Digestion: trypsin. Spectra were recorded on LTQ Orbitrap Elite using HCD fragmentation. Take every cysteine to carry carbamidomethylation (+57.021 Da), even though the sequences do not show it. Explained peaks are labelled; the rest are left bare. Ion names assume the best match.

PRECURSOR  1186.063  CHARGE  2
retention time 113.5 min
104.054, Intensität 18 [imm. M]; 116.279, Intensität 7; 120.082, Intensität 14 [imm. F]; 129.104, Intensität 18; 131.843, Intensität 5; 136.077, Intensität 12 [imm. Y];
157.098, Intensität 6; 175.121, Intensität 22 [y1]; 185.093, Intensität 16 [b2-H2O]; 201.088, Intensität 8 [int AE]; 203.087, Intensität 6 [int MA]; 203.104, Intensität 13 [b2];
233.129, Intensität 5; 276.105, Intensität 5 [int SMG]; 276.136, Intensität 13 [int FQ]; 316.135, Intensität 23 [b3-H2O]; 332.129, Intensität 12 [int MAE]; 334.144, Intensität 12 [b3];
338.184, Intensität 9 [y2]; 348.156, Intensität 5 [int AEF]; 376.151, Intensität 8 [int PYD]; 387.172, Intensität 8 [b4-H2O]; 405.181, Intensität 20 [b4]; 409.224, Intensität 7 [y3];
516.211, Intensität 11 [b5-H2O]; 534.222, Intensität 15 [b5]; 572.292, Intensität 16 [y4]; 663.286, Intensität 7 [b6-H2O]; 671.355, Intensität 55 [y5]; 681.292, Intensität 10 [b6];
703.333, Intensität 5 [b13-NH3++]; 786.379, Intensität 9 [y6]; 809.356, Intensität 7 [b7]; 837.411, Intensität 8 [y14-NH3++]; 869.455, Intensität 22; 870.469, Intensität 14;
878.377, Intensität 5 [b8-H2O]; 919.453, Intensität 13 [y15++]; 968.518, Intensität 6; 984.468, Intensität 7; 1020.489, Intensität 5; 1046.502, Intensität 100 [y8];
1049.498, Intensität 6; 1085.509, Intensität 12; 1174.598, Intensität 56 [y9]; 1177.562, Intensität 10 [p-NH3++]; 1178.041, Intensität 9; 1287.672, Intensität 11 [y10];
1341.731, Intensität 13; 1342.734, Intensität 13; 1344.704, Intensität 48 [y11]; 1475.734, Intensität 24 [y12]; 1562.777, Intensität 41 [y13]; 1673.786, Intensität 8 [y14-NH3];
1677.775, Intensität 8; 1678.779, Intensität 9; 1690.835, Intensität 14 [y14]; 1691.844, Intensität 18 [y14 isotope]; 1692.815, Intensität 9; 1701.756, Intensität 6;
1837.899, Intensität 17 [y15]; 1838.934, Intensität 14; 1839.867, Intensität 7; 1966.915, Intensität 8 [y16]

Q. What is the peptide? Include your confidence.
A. {"TTMAEFQSMGIKPYDVYAYR": "high, 99%"}

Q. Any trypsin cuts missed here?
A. Zero.

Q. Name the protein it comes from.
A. Ion-transporting P-type ATPase (SPF1, Q59Q34), residues 240 to 259.